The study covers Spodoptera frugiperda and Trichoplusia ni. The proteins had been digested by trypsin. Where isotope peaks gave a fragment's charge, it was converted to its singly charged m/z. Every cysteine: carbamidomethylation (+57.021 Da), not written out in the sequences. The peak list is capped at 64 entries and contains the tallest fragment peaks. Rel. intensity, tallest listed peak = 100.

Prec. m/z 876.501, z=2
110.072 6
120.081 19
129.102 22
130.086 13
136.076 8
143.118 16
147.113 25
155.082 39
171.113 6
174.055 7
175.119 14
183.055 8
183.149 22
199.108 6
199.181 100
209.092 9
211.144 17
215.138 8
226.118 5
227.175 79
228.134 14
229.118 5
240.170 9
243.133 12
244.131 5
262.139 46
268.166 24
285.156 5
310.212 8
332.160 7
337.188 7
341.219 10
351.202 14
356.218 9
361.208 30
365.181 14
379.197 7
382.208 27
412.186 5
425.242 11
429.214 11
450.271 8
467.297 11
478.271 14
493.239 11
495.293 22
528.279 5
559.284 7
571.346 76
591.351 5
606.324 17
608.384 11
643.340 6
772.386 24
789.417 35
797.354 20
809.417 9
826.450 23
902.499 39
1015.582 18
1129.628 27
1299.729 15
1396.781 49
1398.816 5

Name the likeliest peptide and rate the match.
ILEPGLNLLW(diox)PIVDK, 90%

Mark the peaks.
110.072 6 unassigned
120.081 19 unassigned
129.102 22 y1-H2O+
130.086 13 y1-NH3+
136.076 8 unassigned
143.118 16 int GL-CO
147.113 25 y1+
155.082 39 int PG
171.113 6 int GL
174.055 7 unassigned
175.119 14 unassigned
183.055 8 unassigned
183.149 22 int PI-CO
199.108 6 unassigned
199.181 100 a2+
209.092 9 unassigned
211.144 17 int PI
215.138 8 int LE-CO
226.118 5 unassigned
227.175 79 b2+
228.134 14 int LN
229.118 5 unassigned
240.170 9 unassigned
243.133 12 int LE
244.131 5 y2-H2O+
262.139 46 y2+
268.166 24 int PGL
285.156 5 int GLN
310.212 8 int PIV
332.160 7 int LW(diox)
337.188 7 unassigned
341.219 10 int LNL
351.202 14 unassigned
356.218 9 b3+
361.208 30 y3+
365.181 14 unassigned
379.197 7 unassigned
382.208 27 int PGLN
412.186 5 unassigned
425.242 11 int PIVD
429.214 11 int LW(diox)P
450.271 8 unassigned
467.297 11 unassigned
478.271 14 unassigned
493.239 11 unassigned
495.293 22 int PGLNL
528.279 5 int W(diox)PIV
559.284 7 int NLLW(diox)
571.346 76 y5+
591.351 5 unassigned
606.324 17 unassigned
608.384 11 unassigned
643.340 6 unassigned
772.386 24 y6-NH3+
789.417 35 y6+
797.354 20 unassigned
809.417 9 unassigned
826.450 23 unassigned
902.499 39 y7+
1015.582 18 y8+
1129.628 27 y9+
1299.729 15 y11+
1396.781 49 y12+
1398.816 5 unassigned

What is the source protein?
SFRICE_002195 (SFRICE_002195, A0A2H1VPH5, Spodoptera frugiperda), residues 72 to 86 (not unique: other genes encoding it, 2).

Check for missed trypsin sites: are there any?
The peptide contains none.

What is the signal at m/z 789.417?
For m/z 789.417, the assignment is y6+: the last 6 residues (WPIVDK), charge 1+.

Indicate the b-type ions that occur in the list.
b2 and b3.